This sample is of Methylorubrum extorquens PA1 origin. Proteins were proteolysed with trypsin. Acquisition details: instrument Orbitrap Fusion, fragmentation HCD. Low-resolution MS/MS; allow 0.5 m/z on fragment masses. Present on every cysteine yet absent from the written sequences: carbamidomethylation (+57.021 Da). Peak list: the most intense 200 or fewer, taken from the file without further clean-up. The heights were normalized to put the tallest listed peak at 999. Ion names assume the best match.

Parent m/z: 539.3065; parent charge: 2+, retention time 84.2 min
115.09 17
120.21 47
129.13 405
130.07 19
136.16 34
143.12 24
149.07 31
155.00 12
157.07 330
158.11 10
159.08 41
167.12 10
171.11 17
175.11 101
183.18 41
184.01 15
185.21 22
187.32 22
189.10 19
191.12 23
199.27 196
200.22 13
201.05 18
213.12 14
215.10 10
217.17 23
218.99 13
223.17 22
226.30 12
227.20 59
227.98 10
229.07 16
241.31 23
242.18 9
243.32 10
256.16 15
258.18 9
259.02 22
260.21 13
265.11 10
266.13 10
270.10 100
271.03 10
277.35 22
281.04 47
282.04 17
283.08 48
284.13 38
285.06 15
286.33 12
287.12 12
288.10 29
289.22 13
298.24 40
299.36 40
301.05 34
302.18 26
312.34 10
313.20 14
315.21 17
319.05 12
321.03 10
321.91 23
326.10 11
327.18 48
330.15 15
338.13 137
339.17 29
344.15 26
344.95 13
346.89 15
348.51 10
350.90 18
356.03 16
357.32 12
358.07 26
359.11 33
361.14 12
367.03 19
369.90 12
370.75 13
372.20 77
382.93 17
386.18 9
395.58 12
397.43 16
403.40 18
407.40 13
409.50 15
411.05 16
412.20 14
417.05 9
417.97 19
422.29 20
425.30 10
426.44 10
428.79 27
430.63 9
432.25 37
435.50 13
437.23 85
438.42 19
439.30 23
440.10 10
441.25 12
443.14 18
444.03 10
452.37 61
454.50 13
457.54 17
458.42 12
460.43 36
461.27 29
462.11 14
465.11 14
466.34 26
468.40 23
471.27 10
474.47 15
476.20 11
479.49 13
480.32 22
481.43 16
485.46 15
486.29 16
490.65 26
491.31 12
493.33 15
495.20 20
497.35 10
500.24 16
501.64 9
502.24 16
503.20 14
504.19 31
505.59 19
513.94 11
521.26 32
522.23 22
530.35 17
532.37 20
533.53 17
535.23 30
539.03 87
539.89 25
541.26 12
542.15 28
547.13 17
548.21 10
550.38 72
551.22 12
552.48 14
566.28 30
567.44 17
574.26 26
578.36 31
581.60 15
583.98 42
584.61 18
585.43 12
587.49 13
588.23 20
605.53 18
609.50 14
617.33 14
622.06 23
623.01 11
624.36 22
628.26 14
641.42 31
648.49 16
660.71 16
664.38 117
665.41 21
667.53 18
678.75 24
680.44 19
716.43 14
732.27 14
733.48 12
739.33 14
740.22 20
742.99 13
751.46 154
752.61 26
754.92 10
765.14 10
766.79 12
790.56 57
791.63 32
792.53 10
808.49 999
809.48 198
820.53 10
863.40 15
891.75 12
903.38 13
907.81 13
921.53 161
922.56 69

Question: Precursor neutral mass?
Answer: Neutral mass: 1076.598 Da; formula: (m/z − 1.00728) × 2.

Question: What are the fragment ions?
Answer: 175.11 y1, 338.13 y2, 437.23 y3, 550.38 y4, 664.38 y5, 751.46 y6, 808.49 y7, 921.53 y8, 157.07 b1, 270.10 b2, 327.18 b3, 641.42 b6, 624.36 b6-17, 129.13 a1, 136.16 imm. Y, 438.42 y3 isotope, 551.22 y4 isotope, 665.41 y5 isotope, 752.61 y6 isotope, 809.48 y7 isotope, 922.56 y8 isotope

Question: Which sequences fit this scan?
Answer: [Carbamyl]-LIGSNLVYR (0.85)

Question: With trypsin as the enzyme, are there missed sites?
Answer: No, none.